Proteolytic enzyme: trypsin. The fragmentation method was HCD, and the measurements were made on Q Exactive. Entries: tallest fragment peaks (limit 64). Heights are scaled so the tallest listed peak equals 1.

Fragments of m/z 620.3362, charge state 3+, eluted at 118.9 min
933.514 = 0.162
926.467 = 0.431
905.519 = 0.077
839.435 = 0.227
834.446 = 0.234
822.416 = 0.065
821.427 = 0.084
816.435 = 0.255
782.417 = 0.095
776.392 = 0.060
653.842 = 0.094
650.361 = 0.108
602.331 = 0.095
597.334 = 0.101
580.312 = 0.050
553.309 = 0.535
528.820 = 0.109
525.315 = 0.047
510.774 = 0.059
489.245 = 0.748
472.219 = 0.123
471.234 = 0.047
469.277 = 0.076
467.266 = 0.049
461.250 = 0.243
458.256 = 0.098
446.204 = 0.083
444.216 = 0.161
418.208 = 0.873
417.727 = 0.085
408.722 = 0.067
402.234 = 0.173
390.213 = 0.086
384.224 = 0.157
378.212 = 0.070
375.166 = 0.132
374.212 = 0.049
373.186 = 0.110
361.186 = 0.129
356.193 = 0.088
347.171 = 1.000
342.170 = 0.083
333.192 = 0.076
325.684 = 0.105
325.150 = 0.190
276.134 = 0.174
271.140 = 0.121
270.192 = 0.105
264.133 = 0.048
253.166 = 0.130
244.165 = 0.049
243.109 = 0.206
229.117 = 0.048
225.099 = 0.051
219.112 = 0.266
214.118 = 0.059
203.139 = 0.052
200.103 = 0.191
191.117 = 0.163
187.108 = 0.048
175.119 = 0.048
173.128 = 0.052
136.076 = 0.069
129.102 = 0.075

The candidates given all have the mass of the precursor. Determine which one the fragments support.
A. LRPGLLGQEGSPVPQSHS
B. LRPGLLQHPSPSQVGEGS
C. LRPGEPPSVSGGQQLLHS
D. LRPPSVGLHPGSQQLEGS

C
Totals of matched b and y ions: 2 for A, 1 for B, 17 for C and 1 for D.

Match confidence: very likely, 90%
Peak assignments:
b3-H2O++	175.119
y2-H2O+	225.099
y2+	243.109
b2-NH3+	253.166
b2+	270.192
b6++	325.684
y3+	356.193
b7++	374.212
b8-H2O++	408.722
b8++	417.727
b9-H2O++	458.256
y4+	469.277
b10++	510.774
a5+	525.315
b5+	553.309
y5-NH3+	580.312
y5+	597.334
b6+	650.361
y13++	653.842
y7+	782.417
b8-H2O+	816.435
y8-H2O+	821.427
y8-NH3+	822.416
b8+	834.446
y8+	839.435
a9+	905.519
y9+	926.467
b9+	933.514